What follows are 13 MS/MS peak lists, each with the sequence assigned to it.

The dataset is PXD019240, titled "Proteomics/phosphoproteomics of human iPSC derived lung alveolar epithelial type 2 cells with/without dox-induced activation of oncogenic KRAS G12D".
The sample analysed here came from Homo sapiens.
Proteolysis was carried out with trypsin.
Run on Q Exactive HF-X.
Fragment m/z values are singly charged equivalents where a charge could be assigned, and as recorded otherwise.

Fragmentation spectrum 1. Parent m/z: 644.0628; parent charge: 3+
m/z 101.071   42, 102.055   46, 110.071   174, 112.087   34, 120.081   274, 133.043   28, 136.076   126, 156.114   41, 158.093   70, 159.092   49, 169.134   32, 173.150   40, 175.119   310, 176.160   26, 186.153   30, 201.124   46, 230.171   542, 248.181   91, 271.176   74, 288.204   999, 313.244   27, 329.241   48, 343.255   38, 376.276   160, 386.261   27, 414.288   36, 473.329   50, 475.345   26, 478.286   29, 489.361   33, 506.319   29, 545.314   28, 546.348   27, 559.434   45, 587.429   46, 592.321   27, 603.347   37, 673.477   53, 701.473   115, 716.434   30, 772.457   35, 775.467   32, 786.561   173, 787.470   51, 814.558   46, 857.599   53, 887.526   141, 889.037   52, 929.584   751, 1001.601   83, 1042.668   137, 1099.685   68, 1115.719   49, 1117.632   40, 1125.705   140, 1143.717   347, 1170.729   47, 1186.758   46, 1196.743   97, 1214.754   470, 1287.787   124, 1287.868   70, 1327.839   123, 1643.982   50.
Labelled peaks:
ion	m/z
y1 +R	175.119
y2 +L	288.204
y5 +ISD	603.347
y6 +I	716.434
y7 +A	787.470
y9 +LT	1001.601
b1 +[TMT6plex]-K[TMT6plex]	587.429
b2 +N	701.473
b3 +I	814.558
b4 +D	929.584
b5 +L	1042.668
b6 +T	1143.717
b7 +A	1214.754
b8 +I	1327.839
y1-NH3	158.093
y2-NH3	271.176
b6-H2O	1125.705
b7-H2O	1196.743
a1	559.434
a2	673.477
a3	786.561
a6	1115.719
a7	1186.758
internal IS	201.124
imm. R-NH3	112.087
whole tag	230.171
Putative IDs:
1. [TMT6plex]-K[TMT6plex]NIDLTAIISDLR (almost certain, 99%)
Monoisotopic mass: 1929.1665 Da
Precursor mass error: +0.1 ppm
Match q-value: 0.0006
Source protein: Outer dense fiber protein 2 (ODF2, Q5BJF6)

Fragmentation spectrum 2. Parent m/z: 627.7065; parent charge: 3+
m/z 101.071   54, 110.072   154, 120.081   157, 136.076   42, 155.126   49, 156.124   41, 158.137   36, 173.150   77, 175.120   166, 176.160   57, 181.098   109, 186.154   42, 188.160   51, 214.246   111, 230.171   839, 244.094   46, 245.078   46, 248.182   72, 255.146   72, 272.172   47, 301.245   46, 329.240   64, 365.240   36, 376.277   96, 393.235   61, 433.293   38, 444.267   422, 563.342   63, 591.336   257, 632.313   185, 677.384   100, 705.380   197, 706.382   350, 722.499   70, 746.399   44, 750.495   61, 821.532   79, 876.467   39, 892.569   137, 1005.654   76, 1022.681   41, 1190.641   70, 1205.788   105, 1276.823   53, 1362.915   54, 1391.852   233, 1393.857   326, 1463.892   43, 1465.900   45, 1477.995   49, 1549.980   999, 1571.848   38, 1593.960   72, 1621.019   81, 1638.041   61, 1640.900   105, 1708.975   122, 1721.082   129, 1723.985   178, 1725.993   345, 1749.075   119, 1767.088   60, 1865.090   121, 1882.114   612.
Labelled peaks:
ion	m/z
y6	876.467
b1 +[TMT6plex]-Y	393.235
b2 +K[TMT6plex]	750.495
b3 +A	821.532
b4 +A	892.569
b5 +L	1005.654
b6 +K[TMT6plex]	1362.915
y2-H2O	244.094
y2-NH3	245.078
a1	365.240
a2	722.499
imm. Q	101.071
imm. Y	136.076
whole tag	230.171
Putative IDs:
1. [TMT6plex]-YK[TMT6plex]AALK[TMT6plex]ADAQD (highly likely, 90%)
Monoisotopic mass: 1880.0976 Da
Precursor mass error: +0.0 ppm
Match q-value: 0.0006
Source protein: Small ribosomal subunit protein mS25 (MRPS25, P82663)

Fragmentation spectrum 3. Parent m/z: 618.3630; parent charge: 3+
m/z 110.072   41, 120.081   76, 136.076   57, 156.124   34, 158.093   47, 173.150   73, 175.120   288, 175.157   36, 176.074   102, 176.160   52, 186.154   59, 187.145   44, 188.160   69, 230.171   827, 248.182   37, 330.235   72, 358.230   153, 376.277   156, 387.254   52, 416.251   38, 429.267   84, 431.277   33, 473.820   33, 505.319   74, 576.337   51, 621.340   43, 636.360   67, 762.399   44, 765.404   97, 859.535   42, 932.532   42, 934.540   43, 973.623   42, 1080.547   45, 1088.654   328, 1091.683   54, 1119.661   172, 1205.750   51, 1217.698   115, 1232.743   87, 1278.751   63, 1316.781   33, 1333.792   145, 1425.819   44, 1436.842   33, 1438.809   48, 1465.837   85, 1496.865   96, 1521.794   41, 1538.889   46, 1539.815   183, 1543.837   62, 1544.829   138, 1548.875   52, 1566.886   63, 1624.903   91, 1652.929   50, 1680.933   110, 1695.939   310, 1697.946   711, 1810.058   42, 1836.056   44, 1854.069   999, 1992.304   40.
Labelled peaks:
ion	m/z
y1 +R	175.120
y5	621.340
y7 +K[TMT6plex]I	1091.683
b1 +[TMT6plex]-Q	358.230
b2 +A	429.267
b3 +F	576.337
b5 +GE	762.399
b6 +K[TMT6plex]	1119.661
b7 +I	1232.743
b8 +T	1333.792
y1-NH3	158.093
a1	330.235
imm. F	120.081
whole tag	230.171
Putative IDs:
1. [TMT6plex]-QAFGEK[TMT6plex]ITMTIR (almost certain, 99%)
Monoisotopic mass: 1852.0646 Da
Precursor mass error: +1.4 ppm
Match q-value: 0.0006
Source protein: Syntenin-1 (SDCBP, O00560)

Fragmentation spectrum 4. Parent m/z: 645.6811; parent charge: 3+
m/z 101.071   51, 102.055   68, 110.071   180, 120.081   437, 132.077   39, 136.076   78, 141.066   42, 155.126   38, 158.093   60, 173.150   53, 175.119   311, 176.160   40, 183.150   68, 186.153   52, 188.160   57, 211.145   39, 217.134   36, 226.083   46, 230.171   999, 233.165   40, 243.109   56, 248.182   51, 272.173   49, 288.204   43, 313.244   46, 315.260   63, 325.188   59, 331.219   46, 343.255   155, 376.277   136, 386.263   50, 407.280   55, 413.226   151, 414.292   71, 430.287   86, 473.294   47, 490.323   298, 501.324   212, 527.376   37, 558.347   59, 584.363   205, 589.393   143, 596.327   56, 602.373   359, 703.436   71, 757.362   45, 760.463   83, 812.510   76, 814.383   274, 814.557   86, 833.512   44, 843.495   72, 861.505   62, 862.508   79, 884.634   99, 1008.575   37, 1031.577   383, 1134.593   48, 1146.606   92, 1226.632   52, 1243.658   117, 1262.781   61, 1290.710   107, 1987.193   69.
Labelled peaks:
ion	m/z
y1 +R	175.119
y3 +TH	413.226
y7	757.362
y8 +G	814.383
b1 +[TMT6plex]-I	343.255
b2 +F	490.323
b3 +V	589.393
b4 +N	703.436
b5 +G	760.463
b6 +T	861.505
b7 +F	1008.575
y1-NH3	158.093
b6-H2O	843.495
a1	315.260
a6	833.512
imm. H	110.071
imm. F	120.081
whole tag	230.171
Putative IDs:
1. [TMT6plex]-IFVNGTFIGGATDTHR (almost certain, 99%)
Monoisotopic mass: 1934.0213 Da
Precursor mass error: +0.1 ppm
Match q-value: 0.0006
Source protein: Glutaredoxin-2, mitochondrial (GLRX2, Q9NS18)

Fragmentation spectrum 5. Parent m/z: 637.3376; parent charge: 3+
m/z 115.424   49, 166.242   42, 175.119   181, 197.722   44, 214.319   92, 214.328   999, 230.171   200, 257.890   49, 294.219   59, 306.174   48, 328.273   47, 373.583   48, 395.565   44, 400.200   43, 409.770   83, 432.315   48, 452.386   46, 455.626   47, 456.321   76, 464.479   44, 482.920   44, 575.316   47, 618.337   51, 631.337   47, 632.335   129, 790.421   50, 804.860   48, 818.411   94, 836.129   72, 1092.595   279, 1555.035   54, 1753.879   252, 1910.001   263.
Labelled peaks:
ion	m/z
y1 +R	175.119
y8	818.411
b1++ +[TMT6plex]-K[TMT6plex]	294.219
b5	1092.595
b6++ +G	575.316
b7++ +N	632.335
p-H2O+++	631.337
p	1910.001
whole tag	230.171
Putative IDs:
1. [TMT6plex]-K[TMT6plex]MQMDGNVSGTQR (highly likely, 90%)
Monoisotopic mass: 1908.9915 Da
Precursor mass error: -0.3 ppm
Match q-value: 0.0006
Source protein: Liprin-alpha-1 (PPFIA1, Q13136)

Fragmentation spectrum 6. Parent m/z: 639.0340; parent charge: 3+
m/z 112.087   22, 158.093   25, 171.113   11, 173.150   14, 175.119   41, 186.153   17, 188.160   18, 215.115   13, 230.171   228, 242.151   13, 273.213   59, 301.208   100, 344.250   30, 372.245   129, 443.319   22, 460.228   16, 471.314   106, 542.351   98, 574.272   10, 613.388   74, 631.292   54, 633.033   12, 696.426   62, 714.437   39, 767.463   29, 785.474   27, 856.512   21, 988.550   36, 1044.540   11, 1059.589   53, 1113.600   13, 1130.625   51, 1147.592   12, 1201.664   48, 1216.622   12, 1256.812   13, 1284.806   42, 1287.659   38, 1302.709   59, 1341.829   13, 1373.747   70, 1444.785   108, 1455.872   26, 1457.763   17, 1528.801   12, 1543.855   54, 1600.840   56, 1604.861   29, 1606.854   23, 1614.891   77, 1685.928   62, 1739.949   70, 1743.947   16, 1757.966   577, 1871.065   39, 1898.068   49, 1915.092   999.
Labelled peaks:
ion	m/z
y1 +R	175.119
y6	460.228
y7 +N	574.272
y8 +G	631.292
y9 +K[TMT6plex]	988.550
y10 +A	1059.589
y11 +A	1130.625
y12 +A	1201.664
y13 +T	1302.709
y14 +A	1373.747
y15 +A	1444.785
y16 +V	1543.855
y17 +A	1614.891
b1 +[TMT6plex]-A	301.208
b2 +A	372.245
b3 +V	471.314
b4 +A	542.351
b5 +A	613.388
b6 +T	714.437
b7 +A	785.474
b8 +A	856.512
b10 +AK[TMT6plex]	1284.806
b11 +G	1341.829
b12 +N	1455.872
y1-NH3	158.093
y2-NH3	215.115
y11-NH3	1113.600
b6-H2O	696.426
b7-H2O	767.463
a1	273.213
a2	344.250
a3	443.319
a10	1256.812
p-H2O+++	633.033
p	1915.092
internal AV	171.113
internal AVA	242.151
imm. R-NH3	112.087
whole tag	230.171
Putative IDs:
1. [TMT6plex]-AAVAATAAAK[TMT6plex]GNGGGGGR (almost certain, 99%)
Monoisotopic mass: 1914.0801 Da
Precursor mass error: +0.0 ppm
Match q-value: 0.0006
Source protein: Very-long-chain (3R)-3-hydroxyacyl-CoA dehydratase 2 (HACD2, Q6Y1H2)

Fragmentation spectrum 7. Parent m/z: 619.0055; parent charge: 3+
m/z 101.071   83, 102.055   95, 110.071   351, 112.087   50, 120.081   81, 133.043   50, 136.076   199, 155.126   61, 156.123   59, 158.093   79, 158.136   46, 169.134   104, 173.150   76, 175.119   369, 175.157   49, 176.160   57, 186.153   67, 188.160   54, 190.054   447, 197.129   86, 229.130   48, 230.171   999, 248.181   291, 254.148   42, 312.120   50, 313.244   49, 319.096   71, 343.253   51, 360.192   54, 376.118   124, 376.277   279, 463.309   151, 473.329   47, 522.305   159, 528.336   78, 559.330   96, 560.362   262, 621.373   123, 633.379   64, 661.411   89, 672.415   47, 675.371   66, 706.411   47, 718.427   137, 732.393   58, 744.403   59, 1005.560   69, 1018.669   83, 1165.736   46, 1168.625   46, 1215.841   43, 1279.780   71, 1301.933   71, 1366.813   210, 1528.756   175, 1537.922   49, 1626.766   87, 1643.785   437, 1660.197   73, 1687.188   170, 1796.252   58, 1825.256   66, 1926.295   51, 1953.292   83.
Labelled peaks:
ion	m/z
y1 +K[TMT6plex]	376.277
y2 +S	463.309
y3 +P	560.362
y4 +T	661.411
y5 +K[TMT6plex]	1018.669
y6 +F	1165.736
y7 +N	1279.780
y8 +S	1366.813
b1 +[Acetyl]-M[Oxidation]	190.054
b2 +E	319.096
b3 +G	376.118
b3-CH4SO	312.120
internal SNFK[TMT6plex]	706.411
imm. E	102.055
imm. F	120.081
whole tag	230.171
Putative IDs:
1. [Acetyl]-M[Oxidation]EGISNFK[TMT6plex]TPSK[TMT6plex] (almost certain, 99%)
Monoisotopic mass: 1853.9963 Da
Precursor mass error: -0.9 ppm
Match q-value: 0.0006
Source protein: Lymphokine-activated killer T-cell-originated protein kinase (PBK, Q96KB5)

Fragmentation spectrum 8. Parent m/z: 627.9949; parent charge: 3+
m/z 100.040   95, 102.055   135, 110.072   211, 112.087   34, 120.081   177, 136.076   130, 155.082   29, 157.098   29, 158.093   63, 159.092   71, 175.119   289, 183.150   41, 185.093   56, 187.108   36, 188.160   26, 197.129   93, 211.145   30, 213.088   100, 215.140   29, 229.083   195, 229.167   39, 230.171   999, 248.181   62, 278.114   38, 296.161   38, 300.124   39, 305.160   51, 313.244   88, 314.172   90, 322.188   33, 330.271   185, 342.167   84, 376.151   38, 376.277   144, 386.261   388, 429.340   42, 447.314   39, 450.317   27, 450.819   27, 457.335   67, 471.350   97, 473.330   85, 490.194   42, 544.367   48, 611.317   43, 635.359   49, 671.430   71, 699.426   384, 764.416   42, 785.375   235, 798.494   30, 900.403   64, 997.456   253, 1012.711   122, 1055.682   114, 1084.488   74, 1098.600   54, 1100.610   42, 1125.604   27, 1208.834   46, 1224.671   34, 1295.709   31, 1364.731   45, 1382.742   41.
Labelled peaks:
ion	m/z
y1 +R	175.119
y2 +F	322.188
y5 +YNW	785.375
y6 +D	900.403
y7 +P	997.456
y8 +S	1084.488
b1 +[Acetyl]-G	100.040
b2 +E	229.083
b3 +I	342.167
b4 +K[TMT6plex]	699.426
b5 +V	798.494
y1-NH3	158.093
y2-NH3	305.160
a3	314.172
a4	671.430
internal PDY	376.151
internal PDYN	490.194
internal K[TMT6plex]VS	544.367
imm. E	102.055
imm. R-NH3	112.087
imm. F	120.081
imm. Y	136.076
imm. W	159.092
whole tag	230.171
Putative IDs:
1. [Acetyl]-GEIK[TMT6plex]VSPDYNWFR (almost certain, 99%)
Monoisotopic mass: 1880.9624 Da
Precursor mass error: +0.3 ppm
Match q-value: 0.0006
Source protein: Maspardin (SPG21, Q9NZD8)

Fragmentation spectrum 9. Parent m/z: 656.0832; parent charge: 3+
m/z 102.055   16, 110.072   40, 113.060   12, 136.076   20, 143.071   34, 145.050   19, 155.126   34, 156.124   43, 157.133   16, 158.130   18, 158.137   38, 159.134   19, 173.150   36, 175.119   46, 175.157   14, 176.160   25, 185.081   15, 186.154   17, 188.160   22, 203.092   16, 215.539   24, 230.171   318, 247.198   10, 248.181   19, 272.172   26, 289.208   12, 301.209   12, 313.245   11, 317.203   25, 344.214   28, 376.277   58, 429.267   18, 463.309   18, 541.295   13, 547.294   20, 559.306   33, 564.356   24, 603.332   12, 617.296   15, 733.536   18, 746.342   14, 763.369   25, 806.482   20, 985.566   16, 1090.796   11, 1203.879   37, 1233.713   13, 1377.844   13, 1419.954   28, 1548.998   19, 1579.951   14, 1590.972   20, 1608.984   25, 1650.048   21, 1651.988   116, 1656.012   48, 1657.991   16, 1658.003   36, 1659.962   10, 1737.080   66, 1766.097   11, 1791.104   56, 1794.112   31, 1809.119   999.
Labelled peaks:
ion	m/z
y1 +K[TMT6plex]	376.277
y2 +K[TMT6plex]	733.536
y3 +K[TMT6plex]	1090.796
y4 +L	1203.879
y6 +SE	1419.954
y7 +E	1548.998
y8 +T	1650.048
b1 +[TMT6plex]-S	317.203
b3 +TE	547.294
b5 +SE	763.369
b7 +LK[TMT6plex]	1233.713
b8 +K[TMT6plex]	1590.972
a1	289.208
imm. E	102.055
whole tag	230.171
Putative IDs:
1. [TMT6plex]-STESELK[TMT6plex]K[TMT6plex]K[TMT6plex] (highly likely, 90%)
Monoisotopic mass: 1965.2282 Da
Precursor mass error: -0.2 ppm
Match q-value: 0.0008
Source protein: DNA repair protein RAD50 (RAD50, Q92878)

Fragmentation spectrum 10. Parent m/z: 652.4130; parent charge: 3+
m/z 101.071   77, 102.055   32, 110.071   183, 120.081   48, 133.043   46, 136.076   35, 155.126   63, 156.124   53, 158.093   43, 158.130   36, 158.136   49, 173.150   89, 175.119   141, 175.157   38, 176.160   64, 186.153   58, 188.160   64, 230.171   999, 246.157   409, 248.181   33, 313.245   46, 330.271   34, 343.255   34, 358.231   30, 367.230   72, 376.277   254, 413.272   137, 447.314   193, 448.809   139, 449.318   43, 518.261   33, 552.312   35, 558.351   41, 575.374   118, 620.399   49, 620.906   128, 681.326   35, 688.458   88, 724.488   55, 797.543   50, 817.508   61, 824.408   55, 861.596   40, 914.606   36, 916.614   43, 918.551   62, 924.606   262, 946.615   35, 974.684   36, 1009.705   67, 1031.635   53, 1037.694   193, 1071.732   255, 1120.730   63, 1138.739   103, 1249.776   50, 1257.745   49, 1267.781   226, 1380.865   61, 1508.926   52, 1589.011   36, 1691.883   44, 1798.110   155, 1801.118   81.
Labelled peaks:
ion	m/z
y1 +K[TMT6plex]	376.277
y2 +A	447.314
y3 +Q	575.374
y4 +L	688.458
y5 +E	817.508
y6 +T	918.551
y7 +L	1031.635
y10 +K[TMT6plex]TV	1589.011
b1 +[TMT6plex]-H	367.230
b2 +K[TMT6plex]	724.488
b3++ +T	413.272
b4 +V	924.606
b5 +L	1037.694
b6 +T	1138.739
b7 +E	1267.781
b8 +L	1380.865
b9 +Q	1508.926
y3-NH3	558.351
b6-H2O	1120.730
b7-H2O	1249.776
a3	797.543
imm. Q	101.071
imm. E	102.055
imm. H	110.071
whole tag	230.171
Putative IDs:
1. [TMT6plex]-HK[TMT6plex]TVLTELQAK[TMT6plex] (almost certain, 99%)
Monoisotopic mass: 1954.2184 Da
Precursor mass error: -0.6 ppm
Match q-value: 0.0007
Source protein: Activating transcription factor 7-interacting protein 1 (ATF7IP, Q6VMQ6)

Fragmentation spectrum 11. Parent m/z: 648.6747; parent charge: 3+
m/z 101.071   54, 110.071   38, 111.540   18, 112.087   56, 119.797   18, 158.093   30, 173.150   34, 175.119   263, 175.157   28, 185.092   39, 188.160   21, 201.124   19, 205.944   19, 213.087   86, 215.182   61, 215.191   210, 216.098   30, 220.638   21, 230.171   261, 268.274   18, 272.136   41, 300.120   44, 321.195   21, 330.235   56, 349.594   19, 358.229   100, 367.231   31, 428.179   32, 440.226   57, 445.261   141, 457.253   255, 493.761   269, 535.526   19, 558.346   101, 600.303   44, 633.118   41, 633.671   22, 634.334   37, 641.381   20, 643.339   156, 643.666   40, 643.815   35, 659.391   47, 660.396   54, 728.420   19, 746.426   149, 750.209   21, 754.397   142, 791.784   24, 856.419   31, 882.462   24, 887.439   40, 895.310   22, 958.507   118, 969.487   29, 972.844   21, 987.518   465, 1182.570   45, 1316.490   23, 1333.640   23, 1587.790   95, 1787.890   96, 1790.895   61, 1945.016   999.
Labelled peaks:
ion	m/z
y1 +R	175.119
y4 +PAN	457.253
y9++	493.761
b1 +[TMT6plex]-Q	358.229
b2 +S	445.261
b3 +L	558.346
b4 +T	659.391
b5 +S	746.426
b7 +PD	958.507
y1-NH3	158.093
y2-NH3	272.136
y4-NH3	440.226
y7-NH3	754.397
y8-NH3	882.462
y9-NH3	969.487
b4-H2O	641.381
b5-H2O	728.420
a1	330.235
internal SPD	300.120
internal PDSQ	428.179
imm. Q	101.071
imm. R-NH3	112.087
whole tag	230.171
Putative IDs:
1. [TMT6plex]-QSLTSPDSQSARPANR (almost certain, 99%)
Monoisotopic mass: 1943.0024 Da
Precursor mass error: -0.0 ppm
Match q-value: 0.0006
Source protein: Probable E3 ubiquitin-protein ligase HERC1 (HERC1, Q15751)

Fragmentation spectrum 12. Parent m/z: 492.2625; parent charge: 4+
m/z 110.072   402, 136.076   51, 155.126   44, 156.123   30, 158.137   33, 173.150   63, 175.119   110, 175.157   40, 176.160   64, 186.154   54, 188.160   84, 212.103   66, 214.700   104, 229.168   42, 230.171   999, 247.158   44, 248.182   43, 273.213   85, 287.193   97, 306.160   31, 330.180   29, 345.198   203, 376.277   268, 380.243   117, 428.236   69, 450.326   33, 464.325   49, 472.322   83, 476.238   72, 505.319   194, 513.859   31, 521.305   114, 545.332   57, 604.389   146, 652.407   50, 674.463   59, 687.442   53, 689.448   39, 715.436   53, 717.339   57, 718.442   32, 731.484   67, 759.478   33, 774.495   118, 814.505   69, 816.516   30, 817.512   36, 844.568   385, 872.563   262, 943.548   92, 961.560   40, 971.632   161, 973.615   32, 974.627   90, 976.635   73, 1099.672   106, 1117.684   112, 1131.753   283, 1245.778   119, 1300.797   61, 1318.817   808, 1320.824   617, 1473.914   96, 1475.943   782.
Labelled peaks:
ion	m/z
y1 +R	175.119
y2 +M	306.160
y6	717.339
b1 +[TMT6plex]-G	287.193
b3 +PH	521.305
imm. H	110.072
whole tag	230.171
Putative IDs:
1. [TMT6plex]-GPHPPGGLLGHGPQEMR (highly likely, 90%)
Monoisotopic mass: 1965.0206 Da
Precursor mass error: +0.2 ppm
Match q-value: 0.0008
Source protein: pre-mRNA 3' end processing protein WDR33 (WDR33, Q9C0J8)

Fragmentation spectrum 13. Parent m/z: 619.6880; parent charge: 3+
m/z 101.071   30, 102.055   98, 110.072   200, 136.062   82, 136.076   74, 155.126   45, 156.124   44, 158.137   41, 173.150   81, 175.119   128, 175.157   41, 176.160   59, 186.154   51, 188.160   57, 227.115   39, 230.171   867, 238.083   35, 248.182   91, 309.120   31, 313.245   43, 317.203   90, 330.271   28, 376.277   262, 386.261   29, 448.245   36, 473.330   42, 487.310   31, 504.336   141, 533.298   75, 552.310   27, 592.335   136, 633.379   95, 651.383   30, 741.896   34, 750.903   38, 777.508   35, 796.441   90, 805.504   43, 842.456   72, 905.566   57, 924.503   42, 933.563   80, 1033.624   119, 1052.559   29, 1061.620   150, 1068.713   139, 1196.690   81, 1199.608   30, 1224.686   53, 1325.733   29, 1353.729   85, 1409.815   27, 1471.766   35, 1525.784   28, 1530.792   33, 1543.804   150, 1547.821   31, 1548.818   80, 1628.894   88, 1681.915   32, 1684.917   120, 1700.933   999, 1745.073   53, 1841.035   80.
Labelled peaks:
ion	m/z
y1 +K[TMT6plex]	376.277
y2 +Q	504.336
y3 +E	633.379
y4 +Y	796.441
y5 +Q	924.503
y6 +Q	1052.559
y7 +K[TMT6plex]	1409.815
b1 +[TMT6plex]-S	317.203
b2 +M	448.245
b3 +K[TMT6plex]	805.504
b4 +Q	933.563
b5 +Q	1061.620
b6 +Y	1224.686
b7 +E	1353.729
y2-NH3	487.310
a3	777.508
a4	905.566
a5	1033.624
a6	1196.690
a7	1325.733
imm. Q	101.071
imm. E	102.055
imm. Y	136.076
whole tag	230.171
Putative IDs:
1. [TMT6plex]-SMK[TMT6plex]QQYEQK[TMT6plex] (almost certain, 99%)
Monoisotopic mass: 1856.0435 Da
Precursor mass error: -0.7 ppm
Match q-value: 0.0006
Source protein: TNFAIP3-interacting protein 1 (TNIP1, Q15025)